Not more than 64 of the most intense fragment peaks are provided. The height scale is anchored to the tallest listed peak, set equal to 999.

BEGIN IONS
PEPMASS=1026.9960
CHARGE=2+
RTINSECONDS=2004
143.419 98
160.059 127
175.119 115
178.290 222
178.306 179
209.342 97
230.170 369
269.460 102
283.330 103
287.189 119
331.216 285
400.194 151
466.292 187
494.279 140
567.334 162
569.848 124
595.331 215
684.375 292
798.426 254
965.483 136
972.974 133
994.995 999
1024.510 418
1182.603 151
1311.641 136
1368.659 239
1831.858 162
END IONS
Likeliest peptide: (+229.16)-TYTM(+15.99)EGTPENPGINQR
Conf.: 99%
Other candidates: none
Chemical formula: C83[13C]4H138N23[15N]O31S
Share of listed intensity explained: 70%
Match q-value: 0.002
Source protein: Kinesin-like protein KIFC3 (Kifc3, O35231)
Species: Mus musculus
Neutral mass: 2051.977 Da
Annotation: 175.119 = y1; 230.170 = cleaved tag; 331.216 = b1; 400.194 = y3-NH3; 466.292 = a2; 494.279 = b2; 567.334 = a3; 595.331 = b3; 684.375 = y6; 798.426 = y7; 965.483 = b7-CH4SO; 994.995 = parent-CH4SO(2+); 1024.510 = y9; 1182.603 = y11; 1311.641 = y12

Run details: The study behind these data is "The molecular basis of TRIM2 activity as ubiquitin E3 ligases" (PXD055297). Species in the dataset: Homo sapiens and Mus musculus. Experimental condition: method: TMT isobaric labelling, high pH reversed-phase fractionation, nanoLC-MS/MS DDA; fraction: fraction 7. The protease used was trypsin. Ions fragmented via HCD.